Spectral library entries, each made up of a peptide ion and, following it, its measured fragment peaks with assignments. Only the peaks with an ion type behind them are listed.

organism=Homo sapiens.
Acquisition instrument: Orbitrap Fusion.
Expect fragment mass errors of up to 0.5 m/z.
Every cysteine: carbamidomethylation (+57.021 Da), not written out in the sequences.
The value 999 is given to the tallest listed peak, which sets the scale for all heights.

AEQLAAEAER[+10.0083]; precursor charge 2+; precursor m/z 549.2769
167.05:59 = y1-H2O
173.09:417 = a2
185.10:265 = y1
201.10:378 = b2
296.15:119 = y2-H2O
314.16:60 = y2
329.09:313 = b3
367.17:102 = y3-H2O
385.16:251 = y3
514.25:225 = y4
515.21:72 = y4 iso1
584.24:60 = b6
585.25:507 = y5
586.23:154 = y5 iso1
656.31:999 = y6
657.31:365 = y6 iso1
769.38:578 = y7
770.39:262 = y7 iso1
880.35:143 = y8-NH3
881.35:68 = y8-NH3 iso1
897.40:266 = y8
898.39:174 = y8 iso1
Confidence in the match: 0.99

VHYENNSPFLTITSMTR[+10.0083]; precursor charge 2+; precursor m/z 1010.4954
185.11:174 = y1
209.09:171 = a2
237.08:999 = b2
400.19:457 = b3
401.20:126 = b3 iso1
504.23:137 = y4
605.25:202 = y5
718.37:99 = y6
819.38:180 = y7
844.37:104 = b7
1176.57:700 = y10
1177.53:416 = y10 iso1
1263.58:284 = y11
1264.57:174 = y11 iso1
1377.64:176 = y12
1378.57:109 = y12 iso1
1491.62:254 = y13
1620.68:284 = y14
1621.64:278 = y14 iso1
1783.65:337 = y15
Confidence in the match: 0.99

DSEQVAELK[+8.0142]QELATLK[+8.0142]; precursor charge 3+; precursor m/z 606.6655
155.05:652 = y1
175.05:999 = a2
185.07:519 = b2-H2O or y3++
203.07:430 = b2
250.19:334 = y2-H2O
268.17:598 = y2
314.08:714 = b3-H2O
369.28:410 = y3
473.84:399 = y8++
530.41:518 = y9++
553.33:346 = y5
630.58:840 = y11++
679.97:572 = y12++
682.43:342 = y6
792.31:295 = y7-H2O
810.49:715 = y7
811.43:296 = y7 iso1
946.54:555 = y8
1059.60:296 = y9
1259.63:371 = y11
Confidence in the match: 0.99

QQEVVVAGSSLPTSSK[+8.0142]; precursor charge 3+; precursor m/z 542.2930
137.09:624 = y1-H2O
155.08:351 = y1
229.13:152 = a2
240.04:146 = b2-NH3
242.12:172 = y2
329.16:217 = y3
369.13:240 = b3-NH3
430.18:162 = y4
467.24:191 = b4-H2O
468.20:259 = b4-NH3
485.26:206 = b4
509.27:152 = y5-H2O
527.30:999 = y5
528.27:211 = y5 iso1
566.26:255 = b5-H2O
584.31:309 = b5
640.28:180 = y6
683.33:149 = b6
727.38:136 = y7
871.42:274 = y9
Confidence in the match: 0.99

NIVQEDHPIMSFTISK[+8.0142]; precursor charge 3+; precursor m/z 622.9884
155.05:299 = y1
200.10:999 = a2
211.09:93 = b2-NH3
224.14:76 = y2-H2O
228.11:286 = b2
242.11:322 = y2
355.18:101 = y3
456.21:105 = y4
584.65:79 = y10++
690.29:80 = y6
762.02:134 = y13-H2O++
820.57:176 = y14++
821.38:125 = y7
1031.50:345 = y9
1032.48:175 = y9 iso1
1168.52:68 = y10
Confidence in the match: 0.99